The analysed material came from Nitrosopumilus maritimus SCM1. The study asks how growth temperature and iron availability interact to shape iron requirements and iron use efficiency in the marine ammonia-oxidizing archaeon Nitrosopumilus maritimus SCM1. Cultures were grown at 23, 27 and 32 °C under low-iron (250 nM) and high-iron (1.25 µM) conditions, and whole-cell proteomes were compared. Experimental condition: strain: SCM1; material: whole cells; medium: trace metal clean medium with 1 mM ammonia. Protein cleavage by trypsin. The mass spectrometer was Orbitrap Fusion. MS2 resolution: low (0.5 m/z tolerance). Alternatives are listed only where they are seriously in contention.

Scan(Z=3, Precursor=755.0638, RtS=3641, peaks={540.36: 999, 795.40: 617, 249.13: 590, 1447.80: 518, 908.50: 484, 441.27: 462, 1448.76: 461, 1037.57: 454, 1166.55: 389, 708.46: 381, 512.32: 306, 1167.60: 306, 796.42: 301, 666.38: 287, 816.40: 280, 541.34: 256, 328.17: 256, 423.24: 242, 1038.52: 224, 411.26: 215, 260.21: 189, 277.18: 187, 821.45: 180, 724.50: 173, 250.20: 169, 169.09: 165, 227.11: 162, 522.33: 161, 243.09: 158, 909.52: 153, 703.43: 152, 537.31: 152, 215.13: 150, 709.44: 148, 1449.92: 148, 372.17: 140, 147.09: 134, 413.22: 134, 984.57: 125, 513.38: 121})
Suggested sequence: YIPETLVPAIEELEENYLK (prob. 99%)
Calculated mass: 2262.1671 Da
Error: +1.1 ppm
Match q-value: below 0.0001
Organism: Nitrosopumilus maritimus
Residues whose order the peaks leave open: Y1-I2, P3-V7, P8-A9
Explained peaks:
* 147.09 = y1
* 243.09 = y2-NH3 or b4-H2O++
* 249.13 = a2
* 260.21 = y2
* 277.18 = b2
* 423.24 = y3
* 537.31 = y4
* 540.36 = b10-H2O++
* 666.38 = y5
* 724.50 = y12++
* 795.40 = y6
* 796.42 = y6 iso1
* 816.40 = b7
* 821.45 = y14-H2O++
* 908.50 = y7
* 909.52 = y7 iso1
* 984.57 = b9
* 1037.57 = y8
* 1038.52 = y8 iso1
* 1166.55 = y9
* 1167.60 = y9 iso1
* 1447.80 = y12
* 1448.76 = y12 iso1